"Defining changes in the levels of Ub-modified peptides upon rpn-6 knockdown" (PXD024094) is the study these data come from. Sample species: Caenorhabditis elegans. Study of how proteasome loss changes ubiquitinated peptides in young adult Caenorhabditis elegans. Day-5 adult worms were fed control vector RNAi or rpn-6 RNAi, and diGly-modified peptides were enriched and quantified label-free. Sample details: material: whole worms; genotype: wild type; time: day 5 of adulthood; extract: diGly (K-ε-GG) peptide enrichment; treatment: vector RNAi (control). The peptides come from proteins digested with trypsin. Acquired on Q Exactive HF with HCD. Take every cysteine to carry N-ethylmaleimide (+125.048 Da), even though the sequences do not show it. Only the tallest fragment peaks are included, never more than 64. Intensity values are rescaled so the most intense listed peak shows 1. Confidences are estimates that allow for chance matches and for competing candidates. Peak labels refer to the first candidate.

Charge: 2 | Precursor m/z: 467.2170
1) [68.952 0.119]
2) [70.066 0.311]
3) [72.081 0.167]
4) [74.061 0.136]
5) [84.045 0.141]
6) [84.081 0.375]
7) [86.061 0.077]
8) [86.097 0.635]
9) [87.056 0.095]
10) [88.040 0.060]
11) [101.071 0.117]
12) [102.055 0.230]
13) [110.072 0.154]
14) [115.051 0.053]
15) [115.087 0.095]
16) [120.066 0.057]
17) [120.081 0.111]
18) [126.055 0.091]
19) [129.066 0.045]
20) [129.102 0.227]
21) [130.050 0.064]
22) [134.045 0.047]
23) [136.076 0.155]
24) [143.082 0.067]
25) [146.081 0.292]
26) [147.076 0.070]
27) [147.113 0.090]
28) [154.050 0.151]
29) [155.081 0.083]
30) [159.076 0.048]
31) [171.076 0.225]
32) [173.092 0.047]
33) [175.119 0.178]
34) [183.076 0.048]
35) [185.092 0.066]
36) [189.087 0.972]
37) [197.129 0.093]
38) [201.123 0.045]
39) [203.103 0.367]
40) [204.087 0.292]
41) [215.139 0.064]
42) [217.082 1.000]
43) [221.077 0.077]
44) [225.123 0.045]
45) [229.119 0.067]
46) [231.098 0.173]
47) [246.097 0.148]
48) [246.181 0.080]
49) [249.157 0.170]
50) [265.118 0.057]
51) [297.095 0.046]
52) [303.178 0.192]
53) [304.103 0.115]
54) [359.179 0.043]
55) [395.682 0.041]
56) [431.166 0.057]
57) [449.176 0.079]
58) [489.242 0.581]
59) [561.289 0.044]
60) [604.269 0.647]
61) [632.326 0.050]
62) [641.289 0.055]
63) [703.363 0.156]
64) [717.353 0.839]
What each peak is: 175.12 is y1 +R, 303.18 is y2 +Q, 489.24 is y4 +GE, 604.27 is y5 +D, 717.35 is y6 +L, 359.18 is y6^2+, 217.08 is b2 +SE, 189.09 is a2, 201.12 is int LD-CO, 229.12 is int LD, 84.05 is imm E-H2O, 86.10 is imm L/I, 88.04 is imm D, 101.07 is imm Q, 102.06 is imm E
Candidate: SELDGEQR, probability 0.98
Modified residues: none
Formula: C36H60N12O17
Monoisotopic mass: 932.4199 Da
Precursor mass error: -0.5 ppm
Bonds covered: 5 of 7
Source protein: Myosin-4 (unc-54, P02566)
Organism: Caenorhabditis elegans
Order not fixed by the main ion series: S1-E2, G5-E6